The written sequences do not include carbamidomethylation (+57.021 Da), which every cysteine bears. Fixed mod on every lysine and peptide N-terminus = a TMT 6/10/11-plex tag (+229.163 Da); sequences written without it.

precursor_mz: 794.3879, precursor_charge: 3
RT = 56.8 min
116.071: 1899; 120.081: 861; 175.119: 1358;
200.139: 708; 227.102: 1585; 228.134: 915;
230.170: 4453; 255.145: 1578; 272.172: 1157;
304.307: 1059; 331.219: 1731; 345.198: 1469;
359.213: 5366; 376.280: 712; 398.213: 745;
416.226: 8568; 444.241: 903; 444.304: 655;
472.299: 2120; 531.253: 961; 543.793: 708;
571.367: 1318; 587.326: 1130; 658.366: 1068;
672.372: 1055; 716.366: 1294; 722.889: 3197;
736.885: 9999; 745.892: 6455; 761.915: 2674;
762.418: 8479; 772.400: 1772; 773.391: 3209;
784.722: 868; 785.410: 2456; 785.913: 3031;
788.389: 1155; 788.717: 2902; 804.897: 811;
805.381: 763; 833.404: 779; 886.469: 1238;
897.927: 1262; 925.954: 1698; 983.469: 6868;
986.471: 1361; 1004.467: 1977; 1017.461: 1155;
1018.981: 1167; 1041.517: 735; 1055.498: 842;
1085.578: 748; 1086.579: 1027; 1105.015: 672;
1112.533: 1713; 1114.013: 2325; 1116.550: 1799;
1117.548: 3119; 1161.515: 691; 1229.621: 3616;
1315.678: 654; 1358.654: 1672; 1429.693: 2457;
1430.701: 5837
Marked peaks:
- 175.119: y1 +R
- 272.172: y2 +P
- 416.226: y4 +GS
- 531.253: y5 +D
- 804.897: y14++
- 833.404: y15++ +G
- 897.927: y16++ +E
- 1018.981: y18++ +LE
- 345.198: b1 +D
- 587.326: b3 +LE
- 716.366: b4 +E
- 773.391: b5 +G
- 886.469: b6 +I
- 1085.578: b8 +QA
- 255.145: y2-NH3
- 398.213: y4-H2O
- 788.389: precursor-H2O+++
- 788.717: precursor-NH3+++
- 230.170: tag ion
Shortlist:
1. DLEEGIQALMQELEDGSPR with a sodium ion in place of a proton (+21.982 Da) (unlocalised) (90%)
Species: Rattus norvegicus | Measured neutral mass: 2380.142 Da

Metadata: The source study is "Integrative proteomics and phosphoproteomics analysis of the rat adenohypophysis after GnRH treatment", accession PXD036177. Biological source: Rattus norvegicus. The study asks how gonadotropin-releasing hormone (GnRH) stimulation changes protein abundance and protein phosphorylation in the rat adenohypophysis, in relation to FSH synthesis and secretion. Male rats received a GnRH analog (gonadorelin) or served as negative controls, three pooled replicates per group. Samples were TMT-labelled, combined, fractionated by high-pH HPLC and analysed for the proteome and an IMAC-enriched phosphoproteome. Digestion was done with trypsin. These are HCD spectra acquired on Q Exactive HF.